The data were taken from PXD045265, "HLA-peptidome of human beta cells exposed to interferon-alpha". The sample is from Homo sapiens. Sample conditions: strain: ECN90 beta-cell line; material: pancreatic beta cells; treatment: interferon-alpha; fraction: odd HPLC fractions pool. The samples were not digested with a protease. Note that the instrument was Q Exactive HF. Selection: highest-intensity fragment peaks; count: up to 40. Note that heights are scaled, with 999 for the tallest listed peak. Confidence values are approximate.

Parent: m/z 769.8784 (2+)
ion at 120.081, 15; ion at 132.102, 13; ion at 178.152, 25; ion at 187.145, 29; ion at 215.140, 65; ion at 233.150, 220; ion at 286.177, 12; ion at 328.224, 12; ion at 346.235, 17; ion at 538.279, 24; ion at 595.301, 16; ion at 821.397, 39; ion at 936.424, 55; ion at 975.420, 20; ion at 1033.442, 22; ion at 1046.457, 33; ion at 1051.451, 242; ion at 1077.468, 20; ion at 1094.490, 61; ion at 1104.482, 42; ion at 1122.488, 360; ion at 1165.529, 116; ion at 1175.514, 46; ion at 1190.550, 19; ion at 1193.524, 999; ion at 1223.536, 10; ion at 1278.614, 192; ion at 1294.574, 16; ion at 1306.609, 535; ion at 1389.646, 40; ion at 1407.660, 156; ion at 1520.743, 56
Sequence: FRYAGPEDDAAITL
Confidence: confident, 99%
Modifications: none; Formula: C69H103N17O23; Calculated mass: 1537.7413 Da; Error: +0.6 ppm; Bonds covered: 9 of 13; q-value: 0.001; Protein: DNA topoisomerase 2-beta (TOP2B, Q02880); Organism: Homo sapiens; Observed mass: 1537.742 Da; Stretches of unproven order: F1-A4, P6-E7
Assigned peaks: 132.102 (y1+), 233.150 (y2+), 346.235 (y3+), 538.279 (b4+), 595.301 (b5+), 821.397 (b7+), 936.424 (b8+), 1051.451 (b9+), 1122.488 (b10+), 1193.524 (b11+), 1306.609 (b12+), 1407.660 (b13+), 215.140 (y2-H2O+), 328.224 (y3-H2O+), 1033.442 (b9-H2O+), 1104.482 (b10-H2O+), 1175.514 (b11-H2O+), 1389.646 (b13-H2O+), 1094.490 (a10+), 1165.529 (a11+), 1278.614 (a12+), 286.177 (internal AIT), 120.081 (imm F)